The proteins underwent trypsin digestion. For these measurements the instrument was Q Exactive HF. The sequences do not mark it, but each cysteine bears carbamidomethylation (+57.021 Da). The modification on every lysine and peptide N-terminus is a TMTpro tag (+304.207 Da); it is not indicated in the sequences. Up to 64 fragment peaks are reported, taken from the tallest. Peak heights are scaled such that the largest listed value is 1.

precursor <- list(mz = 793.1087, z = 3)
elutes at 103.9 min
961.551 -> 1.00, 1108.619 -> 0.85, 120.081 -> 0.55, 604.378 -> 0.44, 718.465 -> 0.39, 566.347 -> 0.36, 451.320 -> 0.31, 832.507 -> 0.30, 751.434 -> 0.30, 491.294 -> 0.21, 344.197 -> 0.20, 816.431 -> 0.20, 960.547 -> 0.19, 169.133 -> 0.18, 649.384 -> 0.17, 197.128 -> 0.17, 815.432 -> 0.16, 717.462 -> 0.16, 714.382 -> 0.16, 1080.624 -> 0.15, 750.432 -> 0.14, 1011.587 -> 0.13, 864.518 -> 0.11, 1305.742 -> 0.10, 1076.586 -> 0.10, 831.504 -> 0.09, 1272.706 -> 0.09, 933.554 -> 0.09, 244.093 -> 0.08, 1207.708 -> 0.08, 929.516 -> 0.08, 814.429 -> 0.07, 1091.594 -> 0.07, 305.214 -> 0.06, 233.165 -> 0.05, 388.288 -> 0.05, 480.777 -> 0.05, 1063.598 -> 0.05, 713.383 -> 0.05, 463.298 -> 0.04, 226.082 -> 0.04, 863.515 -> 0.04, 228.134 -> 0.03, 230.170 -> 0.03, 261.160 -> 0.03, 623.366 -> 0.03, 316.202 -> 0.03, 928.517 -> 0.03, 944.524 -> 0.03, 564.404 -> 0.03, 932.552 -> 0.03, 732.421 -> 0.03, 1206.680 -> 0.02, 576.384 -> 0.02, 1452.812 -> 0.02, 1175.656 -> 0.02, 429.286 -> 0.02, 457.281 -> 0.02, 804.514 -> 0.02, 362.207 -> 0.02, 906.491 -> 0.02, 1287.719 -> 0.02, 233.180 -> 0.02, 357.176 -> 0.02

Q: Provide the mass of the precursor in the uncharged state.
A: M = (m/z − 1.00728) × 3 = 2376.304 Da.

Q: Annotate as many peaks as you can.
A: 120.081 imm F; 604.378 b2; 566.347 y2; 451.320 y1; 491.294 b1; 344.197 internal FPV; 960.547 b5; 649.384 y3-CH4SO; 717.462 b3; 750.432 y4-CH4SO; 831.504 b4; 814.429 y4; 305.214 intact tag; 713.383 y3; 463.298 a1; 863.515 y5-CH4SO; 932.552 a5; 576.384 a2; 457.281 internal PVFI; 362.207 internal FIT; 357.176 internal LNE

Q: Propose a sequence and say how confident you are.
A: WLLNEFPVFITM[Oxidation]DK - firm

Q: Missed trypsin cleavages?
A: Zero.

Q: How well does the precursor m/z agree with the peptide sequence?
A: m/z (calc) = 793.1089; error = -0.3 ppm.

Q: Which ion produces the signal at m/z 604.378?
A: The signal at m/z 604.378 corresponds to b2, namely the first 2 residues (WL), charge 1+.